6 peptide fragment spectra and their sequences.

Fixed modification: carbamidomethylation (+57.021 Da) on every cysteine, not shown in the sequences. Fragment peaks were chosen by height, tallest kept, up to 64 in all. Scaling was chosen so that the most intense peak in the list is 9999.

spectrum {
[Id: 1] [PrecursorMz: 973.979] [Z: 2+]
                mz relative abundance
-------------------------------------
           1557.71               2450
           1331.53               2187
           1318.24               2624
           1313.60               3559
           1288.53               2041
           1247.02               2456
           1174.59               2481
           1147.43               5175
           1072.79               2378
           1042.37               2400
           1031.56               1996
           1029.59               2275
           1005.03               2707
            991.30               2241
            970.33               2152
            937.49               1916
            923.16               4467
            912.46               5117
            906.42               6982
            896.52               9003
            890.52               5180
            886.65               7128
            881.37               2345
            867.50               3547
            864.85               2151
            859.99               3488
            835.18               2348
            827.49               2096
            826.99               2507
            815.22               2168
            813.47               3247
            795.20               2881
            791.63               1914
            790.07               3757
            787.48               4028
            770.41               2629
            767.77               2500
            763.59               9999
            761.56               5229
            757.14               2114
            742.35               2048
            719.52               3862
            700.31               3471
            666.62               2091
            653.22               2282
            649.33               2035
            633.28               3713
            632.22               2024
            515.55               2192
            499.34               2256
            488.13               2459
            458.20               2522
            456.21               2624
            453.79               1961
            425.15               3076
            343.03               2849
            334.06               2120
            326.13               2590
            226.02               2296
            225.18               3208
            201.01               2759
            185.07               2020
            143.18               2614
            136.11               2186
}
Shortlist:
1) GLSTGFAGVDNDLFYKDK - 0.90
Molecular formula: C88H131N21O29
Source protein: NAD(P) transhydrogenase subunit beta (Tery_4703, Q10VQ8)
Residues: 429-446
Stretches of unproven order: G1-A7, G8-D10, N11-D12, F14-Y15, K16-K18
Peaks accounted for: immonium Y 136.11, a2 143.18, y5 700.31, y6 813.47, y8 1042.37, y11 1313.60, b15 1557.71

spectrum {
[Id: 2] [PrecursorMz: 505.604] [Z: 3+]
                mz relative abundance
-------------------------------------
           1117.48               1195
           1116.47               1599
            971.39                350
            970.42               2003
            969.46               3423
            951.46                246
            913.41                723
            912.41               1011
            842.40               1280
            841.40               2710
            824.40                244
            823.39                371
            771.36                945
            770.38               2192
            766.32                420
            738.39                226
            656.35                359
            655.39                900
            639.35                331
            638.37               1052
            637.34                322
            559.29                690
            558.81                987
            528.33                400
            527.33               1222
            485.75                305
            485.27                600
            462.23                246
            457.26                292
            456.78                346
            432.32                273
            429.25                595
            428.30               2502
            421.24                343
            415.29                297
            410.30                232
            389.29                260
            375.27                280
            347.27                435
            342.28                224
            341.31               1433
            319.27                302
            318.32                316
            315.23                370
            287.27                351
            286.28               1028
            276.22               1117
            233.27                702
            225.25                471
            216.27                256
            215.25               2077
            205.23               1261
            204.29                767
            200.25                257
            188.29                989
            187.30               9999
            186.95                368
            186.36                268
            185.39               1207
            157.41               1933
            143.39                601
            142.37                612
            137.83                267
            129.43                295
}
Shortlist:
1) TIALFGAADQVSHGK - 0.99
Molecular formula: C67H107N19O21
Source protein: Flavodoxin (Tery_2559, Q111R5)
Residues: 86-100
Stretches of unproven order: T1-I2, G14-K15
Peaks accounted for: a2 187.30, y2 204.29, b2 215.25, b3 286.28, y3 341.31, y4-H2O 410.30, y8^2+ 421.24, y4 428.30, y4 M+1 429.25, y9^2+ 456.78, y10^2+ 485.27, y5 527.33, y11^2+ 558.81, y6-H2O 637.34, y6-NH3 638.37, y6-NH3 M+1 639.35, y6 655.39, y7 770.38, y7 M+1 771.36, y8 841.40, y8 M+1 842.40, y9 912.41, y9 M+1 913.41, y10 969.46, y10 M+1 970.42, y11 1116.47, y11 M+1 1117.48

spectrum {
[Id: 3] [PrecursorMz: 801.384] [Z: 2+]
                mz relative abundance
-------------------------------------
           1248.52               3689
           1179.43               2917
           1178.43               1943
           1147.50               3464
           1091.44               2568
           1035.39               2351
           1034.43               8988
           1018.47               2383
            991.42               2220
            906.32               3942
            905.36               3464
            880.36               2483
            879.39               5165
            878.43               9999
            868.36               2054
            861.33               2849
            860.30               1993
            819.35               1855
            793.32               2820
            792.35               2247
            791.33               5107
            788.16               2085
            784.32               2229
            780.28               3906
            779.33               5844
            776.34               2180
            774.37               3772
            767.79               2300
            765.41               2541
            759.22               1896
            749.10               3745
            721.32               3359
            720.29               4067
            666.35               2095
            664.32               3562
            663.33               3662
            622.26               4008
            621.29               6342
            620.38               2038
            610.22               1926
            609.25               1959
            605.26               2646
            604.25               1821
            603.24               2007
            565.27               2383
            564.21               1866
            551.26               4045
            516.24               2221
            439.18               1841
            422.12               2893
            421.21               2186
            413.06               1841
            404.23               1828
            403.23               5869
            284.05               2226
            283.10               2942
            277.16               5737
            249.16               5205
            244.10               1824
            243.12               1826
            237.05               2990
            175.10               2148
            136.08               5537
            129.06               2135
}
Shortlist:
1) IYFCLNAVGNSSEK - 0.99
Molecular formula: C70H108N18O23S
Source protein: Transglutaminase-like (Tery_1534, Q115K9)
Residues: 89-102
Stretches of unproven order: I1-Y2, N10-K14
Peaks accounted for: y1-H2O 129.06, immonium Y 136.08, a2 249.16, b2 277.16, y5 564.21, y6-H2O 603.24, y6 621.29, y12^2+ 663.33, y7 720.29, y8 791.33, b6-H2O 793.32, y9 905.36, y10 1018.47, y11 1178.43

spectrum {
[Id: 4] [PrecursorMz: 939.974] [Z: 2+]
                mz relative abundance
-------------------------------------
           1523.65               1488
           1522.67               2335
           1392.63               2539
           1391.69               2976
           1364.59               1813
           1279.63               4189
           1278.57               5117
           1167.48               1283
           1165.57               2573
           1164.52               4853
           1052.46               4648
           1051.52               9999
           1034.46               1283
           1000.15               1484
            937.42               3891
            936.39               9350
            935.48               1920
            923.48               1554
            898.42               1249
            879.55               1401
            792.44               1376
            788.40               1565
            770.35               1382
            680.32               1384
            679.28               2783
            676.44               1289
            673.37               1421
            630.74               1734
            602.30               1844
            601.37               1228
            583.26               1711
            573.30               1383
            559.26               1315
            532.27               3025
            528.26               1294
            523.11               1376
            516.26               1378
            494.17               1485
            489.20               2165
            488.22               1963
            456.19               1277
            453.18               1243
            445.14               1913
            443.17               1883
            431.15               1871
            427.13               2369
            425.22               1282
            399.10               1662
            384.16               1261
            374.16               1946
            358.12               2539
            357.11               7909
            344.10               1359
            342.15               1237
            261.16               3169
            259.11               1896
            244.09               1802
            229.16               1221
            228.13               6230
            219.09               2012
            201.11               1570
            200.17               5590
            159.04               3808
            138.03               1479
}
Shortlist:
1) NIEMLNLDGSLFTQQR - 0.99
Molecular formula: C80H131N23O27S
Source protein: Twin-arginine translocation pathway signal (Tery_3845, Q10XY7)
Residues: 727-742
Stretches of unproven order: N1-I2, Q14-R16
Peaks accounted for: a2 200.17, b2 228.13, b3 357.11, b3 M+1 358.12, y3 431.15, b4 488.22, y4 532.27, a5 573.30, b5-H2O 583.26, b5 601.37, y5 679.28, y5 M+1 680.32, y6 792.44, y7 879.55, y8 936.39, y8 M+1 937.42, y9-NH3 1034.46, y9 1051.52, y9 M+1 1052.46, y10 1164.52, y10 M+1 1165.57, y11 1278.57, y11 M+1 1279.63, y12 1391.69, y12 M+1 1392.63, y13 1522.67, y13 M+1 1523.65

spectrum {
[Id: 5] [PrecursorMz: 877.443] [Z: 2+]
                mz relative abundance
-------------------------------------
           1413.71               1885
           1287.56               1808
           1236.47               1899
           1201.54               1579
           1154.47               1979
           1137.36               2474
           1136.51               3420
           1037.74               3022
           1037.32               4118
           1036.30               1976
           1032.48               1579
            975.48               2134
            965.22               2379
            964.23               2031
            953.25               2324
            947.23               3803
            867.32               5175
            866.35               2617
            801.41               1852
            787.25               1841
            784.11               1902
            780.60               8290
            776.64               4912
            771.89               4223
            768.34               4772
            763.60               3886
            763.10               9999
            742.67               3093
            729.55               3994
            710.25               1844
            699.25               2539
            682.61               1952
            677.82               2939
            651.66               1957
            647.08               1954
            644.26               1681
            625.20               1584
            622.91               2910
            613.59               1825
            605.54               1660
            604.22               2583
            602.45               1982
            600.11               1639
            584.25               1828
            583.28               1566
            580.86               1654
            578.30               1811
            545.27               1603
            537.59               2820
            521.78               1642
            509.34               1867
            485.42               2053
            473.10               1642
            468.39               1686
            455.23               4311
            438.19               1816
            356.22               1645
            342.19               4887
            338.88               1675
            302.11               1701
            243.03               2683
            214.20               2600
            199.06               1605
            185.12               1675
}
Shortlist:
1) VNQLVTEAM[+15.9949]QDAYKK - 0.90
Molecular formula: C75H124N20O26S
Source protein: Nucleoid-associated protein Tery_4027 (Tery_4027, Q10XH9)
Residues: 100-114
Stretches of unproven order: V1-N2, V5-D11, A12-K15
Peaks accounted for: b2 214.20, b3 342.19, y3 or b4-NH3 438.19, b4 455.23, y4 509.34

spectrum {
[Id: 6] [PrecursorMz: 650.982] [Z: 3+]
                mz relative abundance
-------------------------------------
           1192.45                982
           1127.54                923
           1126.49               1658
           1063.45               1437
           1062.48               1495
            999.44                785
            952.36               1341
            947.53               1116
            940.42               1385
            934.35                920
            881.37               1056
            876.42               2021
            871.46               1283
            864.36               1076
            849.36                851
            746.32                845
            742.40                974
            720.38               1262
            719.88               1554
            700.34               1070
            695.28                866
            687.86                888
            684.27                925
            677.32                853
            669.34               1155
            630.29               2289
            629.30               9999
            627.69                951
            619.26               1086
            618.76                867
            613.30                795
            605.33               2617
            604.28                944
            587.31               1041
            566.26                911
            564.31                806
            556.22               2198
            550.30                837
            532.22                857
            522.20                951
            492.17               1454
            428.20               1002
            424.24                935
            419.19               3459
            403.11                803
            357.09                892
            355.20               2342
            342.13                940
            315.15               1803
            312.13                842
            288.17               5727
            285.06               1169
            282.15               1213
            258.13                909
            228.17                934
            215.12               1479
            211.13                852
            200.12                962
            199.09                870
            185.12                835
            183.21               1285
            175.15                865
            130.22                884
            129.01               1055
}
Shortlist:
1) ELSNHNWAQEIPEDIR - 0.99
Molecular formula: C84H127N25O29
Source protein: Uncharacterized protein (Tery_0702, Q118D8)
Residues: 145-160
Stretches of unproven order: E1-N6
Peaks accounted for: y1 175.15, a2 215.12, y2 288.17, b3-H2O 312.13, y5^2+ 315.15, y3 403.11, y4 532.22, b5-NH3 or y14-H2O^3+ 564.31, b10^2+ 605.33, y5 629.30, y5 M+1 630.29, b6 695.28, y6 742.40, b7-NH3 864.36, y7 871.46, b7 881.37, b8 952.36, y8 999.44, b9-H2O 1062.48

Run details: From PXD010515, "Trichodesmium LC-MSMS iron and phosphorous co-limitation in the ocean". The sample was prepared from Trichodesmium erythraeum IMS101. Conditions of this sample: strain: IMS101. The proteins underwent trypsin digestion. Instrument = Orbitrap Fusion. The fragment scans are low resolution (about ±0.5 m/z).